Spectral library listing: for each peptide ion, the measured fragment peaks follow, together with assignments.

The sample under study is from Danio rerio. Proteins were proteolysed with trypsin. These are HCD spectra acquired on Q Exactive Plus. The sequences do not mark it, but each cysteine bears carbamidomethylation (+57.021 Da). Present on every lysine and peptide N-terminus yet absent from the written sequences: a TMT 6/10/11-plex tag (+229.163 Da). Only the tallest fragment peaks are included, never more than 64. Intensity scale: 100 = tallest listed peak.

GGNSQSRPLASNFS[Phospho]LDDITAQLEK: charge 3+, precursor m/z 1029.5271
101.071 / 2 = immonium Q
110.071 / 3
110.762 / 5
110.795 / 3
110.799 / 6
110.832 / 4
110.836 / 10
110.869 / 3
110.873 / 6
120.080 / 6 = immonium F
138.054 / 8
168.064 / 2
173.148 / 3
204.085 / 6
230.168 / 23 = cleaved tag
248.179 / 7
274.090 / 4
376.272 / 24 = y1
458.739 / 7 = b7++
473.325 / 5
505.314 / 10 = y2
618.397 / 10 = y3
642.841 / 2 = b11++
699.862 / 5 = b12++
746.456 / 7 = y4
759.401 / 4
773.396 / 2 = b13++
773.897 / 3 = b13++ isotope
807.905 / 10 = b14-H3PO4++
817.489 / 8 = y5
850.449 / 3
864.449 / 4 = b15-H3PO4++
899.446 / 3 = b7-NH3
918.539 / 10 = y6
921.961 / 10 = b16-H3PO4++
931.470 / 2
970.957 / 4 = b16++
971.437 / 3
979.472 / 13 = b17-H3PO4++
987.512 / 2
988.980 / 3
990.533 / 2
990.852 / 11
996.524 / 16
996.856 / 100 = p-H3PO4+++
1001.564 / 2
1002.859 / 8
1003.527 / 18
1004.740 / 2
1004.988 / 3
1005.495 / 4
1005.735 / 3
1023.514 / 3 = p-H2O+++
1031.623 / 10 = y7
1036.017 / 4 = b18-H3PO4++
1122.060 / 3 = b20-H3PO4++
1146.648 / 8 = y8
1186.083 / 4 = b21-H3PO4++
1261.682 / 3 = y9
1307.148 / 3 = b23-H3PO4++
1374.763 / 2 = y10
1408.217 / 3
1416.226 / 2
1416.722 / 7
Reliability: 0.99

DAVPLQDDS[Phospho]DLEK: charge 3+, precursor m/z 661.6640
101.071 / 8 = immonium Q
120.080 / 4
133.085 / 5
136.075 / 3
177.112 / 2
183.149 / 6 = int. PL-CO
211.143 / 6 = int. PL
227.065 / 2
228.170 / 2
230.169 / 9 = cleaved tag
231.060 / 2 = int. DD
244.092 / 4 = int. QD
258.154 / 2
272.684 / 2
298.138 / 2
300.082 / 4
306.680 / 10
339.201 / 8 = int. PLQ
342.091 / 2
345.196 / 4 = b1
375.271 / 2
376.274 / 39 = y1
388.238 / 3 = a2
415.108 / 4
416.232 / 23 = b2
447.310 / 2
454.227 / 5 = int. PLQD
459.240 / 2 = y6-H3PO4++
487.306 / 16 = a3
504.311 / 2
505.316 / 49 = y2
514.297 / 5
515.301 / 100 = b3
526.139 / 4
544.364 / 3
547.330 / 9
554.608 / 4
558.611 / 6
564.357 / 4
564.613 / 16
569.254 / 3 = int. PLQDD
570.616 / 4
571.777 / 2
572.279 / 2
574.338 / 3
591.269 / 7
597.272 / 4
612.353 / 5 = b4
618.400 / 14 = y3
628.962 / 2
633.377 / 2
697.443 / 4 = a5
725.436 / 22 = b5
733.427 / 4 = y4
736.278 / 2
753.301 / 5
796.437 / 2
802.445 / 4 = y5-H3PO4
853.493 / 8 = b6
917.475 / 7 = y6-H3PO4
968.521 / 3 = b7
1014.491 / 2
1032.501 / 12 = y7-H3PO4
1143.532 / 3
Reliability: 0.99

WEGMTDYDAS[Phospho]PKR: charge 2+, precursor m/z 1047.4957
102.054 / 3 = immonium E
110.071 / 7
110.944 / 5
110.999 / 3
111.055 / 5
121.027 / 3
136.074 / 4 = immonium Y
138.054 / 24
144.064 / 3
155.125 / 3
167.032 / 3
168.064 / 10
173.148 / 5
175.117 / 11 = y1
175.155 / 3
176.158 / 4
186.074 / 6
204.085 / 16
230.168 / 33 = cleaved tag
248.178 / 15
274.089 / 11
292.100 / 3
366.136 / 3
376.272 / 10
388.252 / 3 = a1
416.245 / 6 = b1
473.324 / 3
537.800 / 3
545.287 / 8 = b2
629.423 / 19 = y3
680.851 / 7
681.352 / 11
733.346 / 3 = b4
737.395 / 3
737.894 / 5
744.394 / 4
744.729 / 6
745.063 / 4
769.480 / 16 = y5-H3PO4
834.397 / 3 = b5
892.975 / 3
920.436 / 5
935.519 / 3
949.420 / 11 = b6
949.509 / 3
968.484 / 3
976.479 / 4
977.485 / 7
984.494 / 3
985.500 / 3
989.490 / 9
998.493 / 100 = p-H3PO4++
1007.499 / 13
1014.508 / 6
1015.885 / 4
1019.937 / 3
1020.520 / 3
1020.646 / 3
1022.795 / 3
1227.504 / 11 = b8
1263.640 / 3 = y9-H3PO4
1367.563 / 6 = b10-H3PO4
1839.866 / 3
1840.858 / 4
Reliability: 0.99